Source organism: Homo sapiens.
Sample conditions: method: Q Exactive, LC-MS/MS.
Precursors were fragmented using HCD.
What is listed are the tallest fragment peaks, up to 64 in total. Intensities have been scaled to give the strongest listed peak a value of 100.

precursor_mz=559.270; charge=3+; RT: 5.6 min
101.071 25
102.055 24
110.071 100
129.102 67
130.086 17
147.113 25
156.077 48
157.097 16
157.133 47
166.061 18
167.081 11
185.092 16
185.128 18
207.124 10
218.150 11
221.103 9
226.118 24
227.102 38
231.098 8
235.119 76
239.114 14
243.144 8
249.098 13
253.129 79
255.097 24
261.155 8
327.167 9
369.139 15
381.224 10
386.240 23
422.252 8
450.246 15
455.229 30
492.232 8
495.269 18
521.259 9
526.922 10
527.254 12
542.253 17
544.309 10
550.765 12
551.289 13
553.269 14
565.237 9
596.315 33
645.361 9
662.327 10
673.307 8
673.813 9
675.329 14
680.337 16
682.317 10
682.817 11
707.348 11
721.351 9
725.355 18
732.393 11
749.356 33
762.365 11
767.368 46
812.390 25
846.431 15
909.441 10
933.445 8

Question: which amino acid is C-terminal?
H, histidine.

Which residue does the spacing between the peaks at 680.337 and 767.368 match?
The gap amounts to 87.031; the matching residue is serine (S) at residue mass 87.032.

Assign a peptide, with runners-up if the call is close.
1. ALQHTESPSETNKPH [very high]

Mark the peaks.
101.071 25 [immonium Q]
102.055 24 [immonium E]
110.071 100 [immonium H]
129.102 67 [n/a]
130.086 17 [n/a]
147.113 25 [n/a]
156.077 48 [y1]
157.097 16 [int(SP-CO)]
157.133 47 [a2]
166.061 18 [n/a]
167.081 11 [int(SP-H2O)]
185.092 16 [int(SP)]
185.128 18 [b2]
207.124 10 [n/a]
218.150 11 [n/a]
221.103 9 [int(HT-H2O)]
226.118 24 [n/a]
227.102 38 [n/a]
231.098 8 [int(TE)]
235.119 76 [y2-H2O]
239.114 14 [int(HT)]
243.144 8 [int(NK)]
249.098 13 [n/a]
253.129 79 [y2]
255.097 24 [n/a]
261.155 8 [n/a]
327.167 9 [n/a]
369.139 15 [n/a]
381.224 10 [y3]
386.240 23 [n/a]
422.252 8 [a4]
450.246 15 [b4]
455.229 30 [y8++]
492.232 8 [n/a]
495.269 18 [y4]
521.259 9 [n/a]
526.922 10 [n/a]
527.254 12 [n/a]
542.253 17 [n/a]
544.309 10 [n/a]
550.765 12 [n/a]
551.289 13 [b5]
553.269 14 [parent-H2O+++]
565.237 9 [n/a]
596.315 33 [y5]
645.361 9 [n/a]
662.327 10 [b6-H2O]
673.307 8 [y12-H2O++]
673.813 9 [y12-H2O++ isotope]
675.329 14 [n/a]
680.337 16 [b6]
682.317 10 [y12++]
682.817 11 [y12++ isotope]
707.348 11 [y6-H2O]
721.351 9 [n/a]
725.355 18 [y6]
732.393 11 [n/a]
749.356 33 [b7-H2O]
762.365 11 [n/a]
767.368 46 [b7]
812.390 25 [y7]
846.431 15 [n/a]
909.441 10 [y8]
933.445 8 [b9-H2O]

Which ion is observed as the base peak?
The identity of the m/z 110.071 peak is immonium H: the immonium ion of histidine.

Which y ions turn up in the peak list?
y1, y2, y3, y4, y5, y6, y7, y8 and y12.